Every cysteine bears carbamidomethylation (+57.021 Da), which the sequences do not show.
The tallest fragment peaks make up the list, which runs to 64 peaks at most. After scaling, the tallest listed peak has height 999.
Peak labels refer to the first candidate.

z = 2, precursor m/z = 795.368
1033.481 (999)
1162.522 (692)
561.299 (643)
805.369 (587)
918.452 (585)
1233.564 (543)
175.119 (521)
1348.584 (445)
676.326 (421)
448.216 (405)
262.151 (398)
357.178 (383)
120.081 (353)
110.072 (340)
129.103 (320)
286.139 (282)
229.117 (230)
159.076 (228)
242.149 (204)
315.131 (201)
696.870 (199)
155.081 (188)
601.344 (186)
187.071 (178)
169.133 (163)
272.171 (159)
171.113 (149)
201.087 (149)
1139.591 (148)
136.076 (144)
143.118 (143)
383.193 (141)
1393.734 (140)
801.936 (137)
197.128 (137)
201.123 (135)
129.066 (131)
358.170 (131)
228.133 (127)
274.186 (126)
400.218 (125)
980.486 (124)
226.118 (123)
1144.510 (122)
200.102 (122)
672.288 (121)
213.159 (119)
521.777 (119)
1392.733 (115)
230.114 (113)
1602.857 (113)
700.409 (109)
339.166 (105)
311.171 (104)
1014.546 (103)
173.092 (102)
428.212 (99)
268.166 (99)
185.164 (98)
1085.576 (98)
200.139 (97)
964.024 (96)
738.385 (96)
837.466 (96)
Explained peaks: 175.119 y1+, 262.151 y2+, 448.216 y4+, 561.299 y5+, 676.326 y6+, 805.369 y7+, 918.452 y8+, 1033.481 y9+, 1162.522 y10+, 1233.564 y11+, 1348.584 y12+, 129.066 b2+, 242.149 b3+, 357.178 b4+, 428.212 b5+, 672.288 b7+, 1144.510 y10-H2O+, 339.166 b4-H2O+, 400.218 a5+, 143.118 int GL-CO, 159.076 int DA-CO, 171.113 int GL, 173.092 int AE-CO, 187.071 int DA, 201.087 int AE, 201.123 int LD-CO, 229.117 int LD, 286.139 int GLD
Call: AGLDAEDLEDLGESR (confidence 0.99)
Modifications: none
Theoretical neutral mass: 1588.7217 Da
Share of listed intensity explained: 63%
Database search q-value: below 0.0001
From protein: RNA helicase (rhlE, Q0RCZ1)
Observed mass: 1588.721 Da
Residues the ladder does not order: A1-G2, G12-E13

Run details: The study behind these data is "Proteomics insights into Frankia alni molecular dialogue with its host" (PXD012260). Species sampled: Frankia alni ACN14a. Digestion was done with trypsin. The data come from Q Exactive.